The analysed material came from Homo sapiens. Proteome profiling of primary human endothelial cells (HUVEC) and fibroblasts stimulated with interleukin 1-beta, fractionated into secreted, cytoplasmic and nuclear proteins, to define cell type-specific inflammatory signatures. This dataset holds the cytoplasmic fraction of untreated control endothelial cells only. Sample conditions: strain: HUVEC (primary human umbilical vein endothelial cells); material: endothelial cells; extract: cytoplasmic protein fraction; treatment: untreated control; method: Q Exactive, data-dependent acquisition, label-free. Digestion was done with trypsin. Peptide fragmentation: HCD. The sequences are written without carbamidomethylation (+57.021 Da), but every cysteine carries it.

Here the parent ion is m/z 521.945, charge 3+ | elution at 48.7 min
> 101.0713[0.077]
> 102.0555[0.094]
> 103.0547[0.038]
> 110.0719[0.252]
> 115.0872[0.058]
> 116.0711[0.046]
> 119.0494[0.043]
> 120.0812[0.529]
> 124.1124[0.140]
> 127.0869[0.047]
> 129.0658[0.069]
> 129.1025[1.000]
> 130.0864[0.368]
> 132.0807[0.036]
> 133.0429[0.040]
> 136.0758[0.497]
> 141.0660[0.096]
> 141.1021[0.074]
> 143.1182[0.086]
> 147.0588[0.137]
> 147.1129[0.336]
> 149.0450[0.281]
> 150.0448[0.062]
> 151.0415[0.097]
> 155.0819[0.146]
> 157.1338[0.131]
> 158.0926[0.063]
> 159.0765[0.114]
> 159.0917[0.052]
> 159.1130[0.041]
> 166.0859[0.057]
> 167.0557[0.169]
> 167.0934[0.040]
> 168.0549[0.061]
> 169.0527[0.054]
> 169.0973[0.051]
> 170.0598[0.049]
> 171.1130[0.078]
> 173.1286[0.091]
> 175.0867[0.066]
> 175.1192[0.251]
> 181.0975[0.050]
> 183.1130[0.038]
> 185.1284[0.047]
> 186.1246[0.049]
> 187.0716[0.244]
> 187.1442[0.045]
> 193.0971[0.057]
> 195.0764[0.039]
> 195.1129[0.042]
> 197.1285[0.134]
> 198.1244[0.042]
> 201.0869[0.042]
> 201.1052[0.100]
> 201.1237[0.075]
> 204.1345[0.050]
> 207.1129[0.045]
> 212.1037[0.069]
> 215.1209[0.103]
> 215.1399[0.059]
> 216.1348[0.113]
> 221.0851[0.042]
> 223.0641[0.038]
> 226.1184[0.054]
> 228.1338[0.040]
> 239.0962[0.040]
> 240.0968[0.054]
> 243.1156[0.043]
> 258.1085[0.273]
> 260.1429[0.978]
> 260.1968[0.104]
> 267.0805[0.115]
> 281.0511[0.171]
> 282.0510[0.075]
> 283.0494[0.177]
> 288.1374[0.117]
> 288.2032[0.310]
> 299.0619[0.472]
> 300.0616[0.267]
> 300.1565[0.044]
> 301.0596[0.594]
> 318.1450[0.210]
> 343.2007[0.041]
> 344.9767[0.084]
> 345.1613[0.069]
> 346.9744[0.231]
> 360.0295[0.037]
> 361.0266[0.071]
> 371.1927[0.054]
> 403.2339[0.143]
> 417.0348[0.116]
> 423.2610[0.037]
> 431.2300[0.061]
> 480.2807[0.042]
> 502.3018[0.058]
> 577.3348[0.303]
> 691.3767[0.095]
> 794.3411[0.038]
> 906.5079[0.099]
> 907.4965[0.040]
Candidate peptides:
1. (carb)-MLGEALSKNPGYIK, 99%
Calculated monoisotopic mass: 1562.8127 Da | Cleavages seen: 9 of 13 | From protein: Prohibitin-2 (PHB2, Q99623) | Organism: Homo sapiens | Observed mass: 1562.813 Da
Matched peaks:
102.0555	immonium E
129.1025	y1-H2O
130.0864	y1-NH3
136.0758	immonium Y
147.0588	a1
147.1129	y1
240.0968	internal GEA-H2O
258.1085	internal GEA
260.1429	a2
260.1968	y2
288.1374	b2
300.1565	internal LGE
318.1450	internal PGY
345.1613	b3
371.1927	internal LGEA
423.2610	y3
431.2300	internal PGYI
480.2807	y4
577.3348	y5
691.3767	y6
906.5079	y8